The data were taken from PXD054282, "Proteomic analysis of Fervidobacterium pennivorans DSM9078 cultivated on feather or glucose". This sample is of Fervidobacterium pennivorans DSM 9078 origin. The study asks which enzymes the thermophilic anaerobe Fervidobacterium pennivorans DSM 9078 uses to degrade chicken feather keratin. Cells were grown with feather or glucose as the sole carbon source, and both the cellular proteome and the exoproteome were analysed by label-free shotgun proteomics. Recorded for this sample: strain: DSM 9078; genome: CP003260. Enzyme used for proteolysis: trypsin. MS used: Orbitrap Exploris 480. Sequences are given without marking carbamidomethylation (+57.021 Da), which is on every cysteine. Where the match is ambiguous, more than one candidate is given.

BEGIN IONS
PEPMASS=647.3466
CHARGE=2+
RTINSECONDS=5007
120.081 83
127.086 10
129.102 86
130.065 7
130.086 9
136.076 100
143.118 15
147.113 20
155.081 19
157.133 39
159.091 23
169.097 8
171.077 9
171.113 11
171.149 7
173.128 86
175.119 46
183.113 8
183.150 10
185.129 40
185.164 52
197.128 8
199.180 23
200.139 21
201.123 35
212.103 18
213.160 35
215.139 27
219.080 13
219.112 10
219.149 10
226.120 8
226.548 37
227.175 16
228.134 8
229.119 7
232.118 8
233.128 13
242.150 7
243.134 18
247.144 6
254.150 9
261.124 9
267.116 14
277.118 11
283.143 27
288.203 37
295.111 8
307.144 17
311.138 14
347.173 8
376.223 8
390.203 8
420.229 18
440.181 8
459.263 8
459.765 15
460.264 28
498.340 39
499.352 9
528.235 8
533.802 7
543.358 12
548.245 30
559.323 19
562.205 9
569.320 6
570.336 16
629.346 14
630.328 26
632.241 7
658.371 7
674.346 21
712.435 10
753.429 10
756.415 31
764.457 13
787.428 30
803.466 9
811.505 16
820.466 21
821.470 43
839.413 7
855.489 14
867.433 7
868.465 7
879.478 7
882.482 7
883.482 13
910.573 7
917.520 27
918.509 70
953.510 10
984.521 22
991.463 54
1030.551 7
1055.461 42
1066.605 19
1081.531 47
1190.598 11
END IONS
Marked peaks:
m/z 175.119: y1 +R
m/z 288.203: y2 +L
m/z 559.323: y5 +VGD
m/z 674.346: y6 +D
m/z 787.428: y7 +I
m/z 1081.531: y9 +YM
m/z 213.160: b2 +IV
m/z 376.223: b3 +Y
m/z 185.164: a2
m/z 136.076: immonium Y
Best candidate: IVYMIDVGDLR
Chance of being right: 90%
Precursor mass error: -0.9 ppm
Cleavages seen: 7 of 10
Protein: Amino acid racemase (Ferpe_0789, H9UBL2)
Observed mass: 1292.679 Da